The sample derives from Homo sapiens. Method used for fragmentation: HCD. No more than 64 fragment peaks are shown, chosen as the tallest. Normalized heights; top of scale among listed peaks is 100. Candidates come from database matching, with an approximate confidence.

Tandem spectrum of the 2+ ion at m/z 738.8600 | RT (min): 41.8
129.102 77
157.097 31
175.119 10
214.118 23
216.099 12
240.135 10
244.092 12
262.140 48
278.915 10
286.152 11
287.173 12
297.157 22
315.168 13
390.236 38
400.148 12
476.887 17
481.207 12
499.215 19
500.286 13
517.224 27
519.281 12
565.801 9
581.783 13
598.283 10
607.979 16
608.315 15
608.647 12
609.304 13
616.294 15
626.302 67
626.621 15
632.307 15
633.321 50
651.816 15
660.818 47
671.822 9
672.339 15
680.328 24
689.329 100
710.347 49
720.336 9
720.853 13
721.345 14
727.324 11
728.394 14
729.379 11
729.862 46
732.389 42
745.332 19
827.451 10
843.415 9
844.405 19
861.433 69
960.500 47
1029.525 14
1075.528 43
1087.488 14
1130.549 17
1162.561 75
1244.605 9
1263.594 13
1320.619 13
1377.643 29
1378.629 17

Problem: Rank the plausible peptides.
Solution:
* VGGTSDVEVNEKKD - 90%

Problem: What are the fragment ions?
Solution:
mz,ion
262.140,y2
390.236,y3
519.281,y4
633.321,y5
732.389,y6
861.433,y7
960.500,y8
1075.528,y9
1162.561,y10
581.783,y10^2
632.307,y11^2
1320.619,y12
660.818,y12^2
1377.643,y13
689.329,y13^2
157.097,b2
214.118,b3
315.168,b4
517.224,b6
616.294,b7
745.332,b8
844.405,b9
1087.488,b11
672.339,b13^2
843.415,y7-H2O
651.816,y12-H2O^2
680.328,y13-H2O^2
297.157,b4-H2O
499.215,b6-H2O
598.283,b7-H2O
727.324,b8-H2O
129.102,a2
287.173,a4
729.862,parent-H2O^2
216.099,GGT internal
244.092,NE internal
500.286,NEKK internal

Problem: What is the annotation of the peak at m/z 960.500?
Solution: m/z 960.500, ion y8, the last 8 residues (VEVNEKKD), charge 1+.

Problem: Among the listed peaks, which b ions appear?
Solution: b2, b3, b4, b6, b7, b8, b9, b11 and b13.

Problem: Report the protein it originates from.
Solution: 60 kDa heat shock protein, mitochondrial (HSPD1, P10809), residues 406 to 419.